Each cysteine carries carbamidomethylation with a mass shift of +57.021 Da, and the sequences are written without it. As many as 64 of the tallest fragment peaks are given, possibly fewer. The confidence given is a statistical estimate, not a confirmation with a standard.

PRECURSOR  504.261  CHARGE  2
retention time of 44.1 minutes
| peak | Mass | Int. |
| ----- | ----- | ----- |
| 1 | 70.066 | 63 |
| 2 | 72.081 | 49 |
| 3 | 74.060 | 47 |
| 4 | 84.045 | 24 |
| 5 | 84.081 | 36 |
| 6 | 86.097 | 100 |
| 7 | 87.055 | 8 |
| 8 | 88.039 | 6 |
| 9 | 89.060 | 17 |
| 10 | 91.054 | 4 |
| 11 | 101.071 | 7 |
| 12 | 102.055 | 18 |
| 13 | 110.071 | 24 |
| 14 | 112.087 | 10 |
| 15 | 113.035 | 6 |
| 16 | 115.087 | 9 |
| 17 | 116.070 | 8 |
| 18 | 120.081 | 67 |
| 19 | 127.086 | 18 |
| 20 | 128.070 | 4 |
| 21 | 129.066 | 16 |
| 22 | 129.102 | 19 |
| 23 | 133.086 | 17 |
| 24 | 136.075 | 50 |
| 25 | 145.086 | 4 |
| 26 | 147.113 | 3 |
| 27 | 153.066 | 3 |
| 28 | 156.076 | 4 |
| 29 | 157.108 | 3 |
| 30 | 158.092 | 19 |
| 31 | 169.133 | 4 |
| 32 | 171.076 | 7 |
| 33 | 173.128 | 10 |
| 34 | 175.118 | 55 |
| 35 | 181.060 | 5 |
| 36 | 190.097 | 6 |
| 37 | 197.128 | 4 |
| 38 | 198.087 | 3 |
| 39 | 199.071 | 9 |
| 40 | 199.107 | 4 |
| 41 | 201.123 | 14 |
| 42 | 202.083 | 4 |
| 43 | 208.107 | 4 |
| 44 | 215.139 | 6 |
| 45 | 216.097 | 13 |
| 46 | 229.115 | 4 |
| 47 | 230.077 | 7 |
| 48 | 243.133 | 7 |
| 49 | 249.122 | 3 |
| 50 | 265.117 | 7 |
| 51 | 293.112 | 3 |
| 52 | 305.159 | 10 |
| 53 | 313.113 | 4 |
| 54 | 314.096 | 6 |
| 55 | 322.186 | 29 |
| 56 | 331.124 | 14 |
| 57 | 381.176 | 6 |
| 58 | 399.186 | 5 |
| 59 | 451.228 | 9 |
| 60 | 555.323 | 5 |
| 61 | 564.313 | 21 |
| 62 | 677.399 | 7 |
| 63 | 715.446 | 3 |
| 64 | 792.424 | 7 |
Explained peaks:
86.097,immonium L/I
120.081,immonium F
175.118,y1
74.060,a1
322.186,y2
84.045,immonium E-H2O
564.313,y4
158.092,y1-NH3
102.055,immonium E
331.124,b3
216.097,b2
305.159,y2-NH3
112.087,immonium R-NH3
451.228,y3
199.071,b2-NH3
87.055,immonium N
230.077,int. ND
792.424,y6
243.133,int. IE
677.399,y5
314.096,b3-NH3
88.039,immonium D
215.139,int. IE-CO
313.113,b3-H2O
202.083,int. ND-CO
157.108,y1-H2O
198.087,b2-H2O
Sequences that fit:
* TNDIIEFR (high)
Formula: C44H70N12O15
Calculated monoisotopic mass: 1006.5084 Da
Share of listed intensity explained: 53%
Measured neutral mass: 1006.507 Da
Stretches of unproven order: T1-N2

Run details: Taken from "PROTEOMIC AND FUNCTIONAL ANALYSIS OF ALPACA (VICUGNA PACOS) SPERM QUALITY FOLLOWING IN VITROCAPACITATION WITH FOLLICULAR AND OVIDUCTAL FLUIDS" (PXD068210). Taxonomy: Vicugna pacos. The sample: material: follicular fluid; time: preovulatory (7-9 mm follicles). For digestion, trypsin was used. Data were collected with HCD fragmentation on Q Exactive.